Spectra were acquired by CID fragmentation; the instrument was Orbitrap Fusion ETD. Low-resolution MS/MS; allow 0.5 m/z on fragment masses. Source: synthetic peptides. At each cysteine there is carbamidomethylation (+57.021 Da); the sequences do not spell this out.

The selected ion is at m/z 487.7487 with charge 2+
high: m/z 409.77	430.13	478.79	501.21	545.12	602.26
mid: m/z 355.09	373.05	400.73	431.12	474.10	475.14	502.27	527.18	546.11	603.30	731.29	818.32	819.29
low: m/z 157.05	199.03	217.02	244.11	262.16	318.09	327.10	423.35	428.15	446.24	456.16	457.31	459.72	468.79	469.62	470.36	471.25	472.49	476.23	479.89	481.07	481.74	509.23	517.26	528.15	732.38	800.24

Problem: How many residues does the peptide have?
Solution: Number of residues: 10.

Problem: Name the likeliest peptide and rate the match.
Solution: GVSETAPASR (confidence 99%)

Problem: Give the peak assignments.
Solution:
430.13,y4
501.21,y5
602.26,y6
731.29,y7
818.32,y8
409.77,y8²⁺
373.05,b4
474.10,b5
545.12,b6
400.73,y8-H2O²⁺
355.09,b4-H2O
456.16,b5-H2O
527.18,b6-H2O
478.79,p-H2O²⁺
431.12,y4 iso1
457.31,b5-H2O iso1
475.14,b5 iso1
502.27,y5 iso1
528.15,b6-H2O iso1
546.11,b6 iso1
603.30,y6 iso1
732.38,y7 iso1
819.29,y8 iso1

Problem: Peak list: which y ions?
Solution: y4, y5, y6, y7 and y8.

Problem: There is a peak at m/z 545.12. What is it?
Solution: That peak, m/z 545.12, is b6: the first 6 residues (GVSETA), charge 1+.

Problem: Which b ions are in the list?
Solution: b4, b5 and b6.